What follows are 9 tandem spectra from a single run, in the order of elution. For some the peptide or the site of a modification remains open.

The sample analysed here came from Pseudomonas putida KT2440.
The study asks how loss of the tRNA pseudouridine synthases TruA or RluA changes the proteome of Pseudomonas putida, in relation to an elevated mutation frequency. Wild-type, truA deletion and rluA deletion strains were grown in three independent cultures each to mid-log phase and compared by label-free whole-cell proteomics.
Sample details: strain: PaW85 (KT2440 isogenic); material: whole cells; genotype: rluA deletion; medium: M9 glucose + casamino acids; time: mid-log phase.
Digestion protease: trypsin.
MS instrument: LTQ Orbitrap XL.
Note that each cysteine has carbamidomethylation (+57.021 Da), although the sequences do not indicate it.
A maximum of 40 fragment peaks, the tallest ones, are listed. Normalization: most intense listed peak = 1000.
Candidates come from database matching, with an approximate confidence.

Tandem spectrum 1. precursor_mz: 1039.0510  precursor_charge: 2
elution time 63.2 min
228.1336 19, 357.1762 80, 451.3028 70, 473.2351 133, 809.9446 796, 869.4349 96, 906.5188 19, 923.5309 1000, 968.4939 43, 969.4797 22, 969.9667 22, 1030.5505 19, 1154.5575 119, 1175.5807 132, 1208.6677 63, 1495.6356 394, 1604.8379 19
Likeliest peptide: VQEVEANVVADPPKKPDNK 0.90
Explained intensity: 53% | Stretches of unproven order: V1-Q2, V4-V8, A10-D11, P12-K15, P16-K19
Ion assignments:
mz,ion
228.1336,b2
357.1762,b3
451.3028,int PPKK
473.2351,y4
869.4349,b8
923.5309,y8
968.4939,b9
1154.5575,b11
1208.6677,y11

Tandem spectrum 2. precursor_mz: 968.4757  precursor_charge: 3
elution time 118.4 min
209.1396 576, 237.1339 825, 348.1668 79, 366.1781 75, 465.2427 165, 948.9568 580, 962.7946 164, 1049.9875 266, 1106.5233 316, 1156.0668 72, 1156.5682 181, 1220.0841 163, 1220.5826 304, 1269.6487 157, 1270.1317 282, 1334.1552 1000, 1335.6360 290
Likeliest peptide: HVEVQVLSDGQGNAIHLGDRDCSLQR 0.90
Explained intensity: 90% | Stretches of unproven order: H1-V2, S8-D9, G10-R26
Ion assignments:
mz,ion
209.1396,a2
237.1339,b2
348.1668,b3-H2O
366.1781,b3
465.2427,b4
948.9568,y17++
962.7946,precursor-NH3+++
1049.9875,y19++
1106.5233,y20++
1156.0668,y21++
1156.5682,y21++ M+1
1220.0841,y22++
1220.5826,y22++ M+1
1269.6487,y23++
1334.1552,y24++

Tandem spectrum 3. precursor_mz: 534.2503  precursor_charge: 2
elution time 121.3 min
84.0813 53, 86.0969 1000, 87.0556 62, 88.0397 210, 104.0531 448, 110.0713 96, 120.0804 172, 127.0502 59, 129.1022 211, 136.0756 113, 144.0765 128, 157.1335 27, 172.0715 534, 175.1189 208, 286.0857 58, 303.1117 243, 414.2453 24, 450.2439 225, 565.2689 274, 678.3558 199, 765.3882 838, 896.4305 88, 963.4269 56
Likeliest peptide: NGMSLDQFR 0.99
Explained intensity: 88% | Stretches of unproven order: N1-G2, Q7-F8
Ion assignments:
mz,ion
86.0969,imm. L/I
87.0556,a1
88.0397,imm. D
104.0531,imm. M
120.0804,imm. F
144.0765,a2
172.0715,b2
175.1189,y1
286.0857,b3-NH3
303.1117,b3
450.2439,y3
565.2689,y4
678.3558,y5
765.3882,y6
896.4305,y7

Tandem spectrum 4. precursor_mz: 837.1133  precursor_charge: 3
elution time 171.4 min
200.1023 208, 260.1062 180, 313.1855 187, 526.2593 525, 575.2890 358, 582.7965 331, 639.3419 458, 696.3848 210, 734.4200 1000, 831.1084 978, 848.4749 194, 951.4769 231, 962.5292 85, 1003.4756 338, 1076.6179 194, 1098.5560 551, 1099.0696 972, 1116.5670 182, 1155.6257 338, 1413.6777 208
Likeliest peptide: QAIGSEEVIDVRPADLLKPEMAK 0.90
Explained intensity: 56% | Stretches of unproven order: Q1-A2, G4-E6, E7-V8, I9-D10, V11-K18, P19-K23
Ion assignments:
mz,ion
200.1023,b2
313.1855,b3
575.2890,y5
734.4200,y13++
831.1084,precursor-H2O+++
848.4749,y15++
962.5292,y17++
1099.0696,y20++
1155.6257,y21++

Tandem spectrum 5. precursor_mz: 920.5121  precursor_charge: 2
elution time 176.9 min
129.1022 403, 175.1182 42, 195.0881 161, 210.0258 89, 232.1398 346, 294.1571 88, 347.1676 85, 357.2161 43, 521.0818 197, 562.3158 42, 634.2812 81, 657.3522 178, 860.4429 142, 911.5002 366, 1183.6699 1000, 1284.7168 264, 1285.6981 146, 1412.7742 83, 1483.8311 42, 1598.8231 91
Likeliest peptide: KLDAQTPLLLITADDGR 0.99
Explained intensity: 71% | Stretches of unproven order: K1-L2, P7-L9, T12-D14
Ion assignments:
mz,ion
175.1182,y1
232.1398,y2
347.1676,y3
357.2161,b3
634.2812,y6
657.3522,b6
860.4429,y8
911.5002,precursor-H2O++
1183.6699,y11
1284.7168,y12
1412.7742,y13
1483.8311,y14
1598.8231,y15

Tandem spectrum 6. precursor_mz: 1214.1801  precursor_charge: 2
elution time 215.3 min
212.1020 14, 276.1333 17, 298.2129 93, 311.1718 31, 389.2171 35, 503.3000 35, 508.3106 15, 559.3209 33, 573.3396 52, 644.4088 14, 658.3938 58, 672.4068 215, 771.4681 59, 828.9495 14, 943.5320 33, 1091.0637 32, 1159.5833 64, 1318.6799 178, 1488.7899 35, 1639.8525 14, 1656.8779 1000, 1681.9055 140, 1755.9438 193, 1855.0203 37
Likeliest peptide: ALLFQVVPAGLPYDVVNQPMKK 0.90
Explained intensity: 84% | Stretches of unproven order: A1-L3, F4-Q5, P8-A9, G10-L11, P12-D14, V15-Q18, P19-K22
Ion assignments:
mz,ion
276.1333,int FQ
298.2129,b3
389.2171,y3-NH3
503.3000,y4
573.3396,b5
644.4088,a6
672.4068,b6
771.4681,b7
828.9495,y15++
943.5320,y8
1318.6799,y11
1488.7899,y13
1639.8525,y15-NH3
1656.8779,y15
1755.9438,y16
1855.0203,y17

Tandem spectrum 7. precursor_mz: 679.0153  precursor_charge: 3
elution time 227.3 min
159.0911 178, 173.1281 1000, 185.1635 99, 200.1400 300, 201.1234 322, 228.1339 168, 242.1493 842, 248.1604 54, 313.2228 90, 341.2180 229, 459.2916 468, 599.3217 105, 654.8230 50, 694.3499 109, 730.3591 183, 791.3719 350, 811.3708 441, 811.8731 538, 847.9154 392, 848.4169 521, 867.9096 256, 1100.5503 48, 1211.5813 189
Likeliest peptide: AGLVIGTDHAAEAVMGFFTK 0.90
Explained intensity: 41% | Stretches of unproven order: A1-L3, G6-D8, H9-A10, A11-V14, G16-F18, T19-K20
Ion assignments:
mz,ion
242.1493,b3
248.1604,y2
313.2228,a4
341.2180,b4
599.3217,y5
654.8230,y12++
730.3591,y6
791.3719,y15++
847.9154,y16++
848.4169,y16++ M+1
1100.5503,y10

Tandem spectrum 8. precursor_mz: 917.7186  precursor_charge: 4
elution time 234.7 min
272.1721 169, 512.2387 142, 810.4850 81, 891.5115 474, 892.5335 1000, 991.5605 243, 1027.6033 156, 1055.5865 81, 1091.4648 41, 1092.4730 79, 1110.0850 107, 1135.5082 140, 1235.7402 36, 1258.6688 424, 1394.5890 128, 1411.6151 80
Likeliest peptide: LSGMTGTADTEAFEFQSIYGLNVMVIPPNKPLAR 0.60
Ion assignments:
mz,ion
891.5115,y16++
892.5335,y8
991.5605,y18++
1055.5865,y19++
1135.5082,b12
1235.7402,y11
1258.6688,y22-NH3++
1411.6151,b14

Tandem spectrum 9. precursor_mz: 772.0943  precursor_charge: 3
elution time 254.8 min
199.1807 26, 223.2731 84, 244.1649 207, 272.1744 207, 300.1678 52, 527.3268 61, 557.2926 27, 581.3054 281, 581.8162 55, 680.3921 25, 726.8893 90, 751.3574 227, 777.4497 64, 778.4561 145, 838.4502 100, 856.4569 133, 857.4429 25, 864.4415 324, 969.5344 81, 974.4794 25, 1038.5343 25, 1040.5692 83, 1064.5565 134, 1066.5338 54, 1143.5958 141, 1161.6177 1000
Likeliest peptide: WLLAATAELALPTVISEQYPK 0.90
Explained intensity: 81% | Stretches of unproven order: W1-L2, L3-E8, T13-V14, S16-Y19, P20-K21
Ion assignments:
mz,ion
244.1649,y2
272.1744,a2
300.1678,b2
581.3054,y10++
751.3574,y6
838.4502,b8-H2O
856.4569,b8
864.4415,y7
969.5344,b9
1040.5692,b10
1064.5565,y9
1143.5958,y10-H2O
1161.6177,y10